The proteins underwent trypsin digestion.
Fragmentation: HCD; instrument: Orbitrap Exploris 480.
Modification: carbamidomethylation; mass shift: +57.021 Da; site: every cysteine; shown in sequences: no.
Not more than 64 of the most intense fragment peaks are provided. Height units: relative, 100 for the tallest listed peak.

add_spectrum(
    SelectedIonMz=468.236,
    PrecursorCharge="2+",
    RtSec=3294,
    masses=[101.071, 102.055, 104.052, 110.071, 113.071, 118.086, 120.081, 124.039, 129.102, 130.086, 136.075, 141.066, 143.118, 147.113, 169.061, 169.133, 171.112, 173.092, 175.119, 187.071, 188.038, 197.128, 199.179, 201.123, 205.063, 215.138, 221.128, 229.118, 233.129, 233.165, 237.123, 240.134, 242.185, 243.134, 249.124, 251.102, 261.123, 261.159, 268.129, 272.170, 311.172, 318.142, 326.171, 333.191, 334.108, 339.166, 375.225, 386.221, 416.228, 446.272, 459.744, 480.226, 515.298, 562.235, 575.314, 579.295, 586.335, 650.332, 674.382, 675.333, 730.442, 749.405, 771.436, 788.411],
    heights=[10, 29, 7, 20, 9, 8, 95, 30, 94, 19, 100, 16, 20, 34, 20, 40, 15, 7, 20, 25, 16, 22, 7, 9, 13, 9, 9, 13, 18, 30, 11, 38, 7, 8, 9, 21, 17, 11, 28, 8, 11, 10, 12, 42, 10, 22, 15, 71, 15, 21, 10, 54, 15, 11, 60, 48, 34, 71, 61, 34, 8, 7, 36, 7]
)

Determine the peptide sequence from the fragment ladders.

Precursor m/z = 468.236, charge = 2+, neutral mass = 934.457 Da.

Beginning at water plus a proton (19.018), read the y ions from the C-terminus:
y1 147.113: +128.095 = K
y2 333.191: +186.078 = W
y3 480.226: +147.035 = M(+15.99)
y4 579.295: +99.069 = V
y5 650.332: +71.037 = A
y6 749.405: +99.073 = V
Taking the last y ion from MH+ leaves 186.06 = a gap that fits W, or A + D, or E + G (order open)

So far the sequence reads {186.06}VAVM[+15.9949]WK, with masses in place of the unread parts.

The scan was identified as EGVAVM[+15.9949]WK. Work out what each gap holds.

186.06 Da is EG, whose residues add up to 186.064.
Calculated mass 934.458 Da; observed 934.457 Da.

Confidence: 0.99
Assignments:
* 147.113 = y1
* 333.191 = y2
* 480.226 = y3
* 579.295 = y4
* 650.332 = y5
* 749.405 = y6
* 187.071 = b2
* 129.102 = y1-H2O
* 130.086 = y1-NH3
* 416.228 = y3-CH4SO
* 515.298 = y4-CH4SO
* 586.335 = y5-CH4SO
* 169.061 = b2-H2O
* 268.129 = b3-H2O
* 339.166 = b4-H2O
* 102.055 = a1
* 104.052 = imm(M)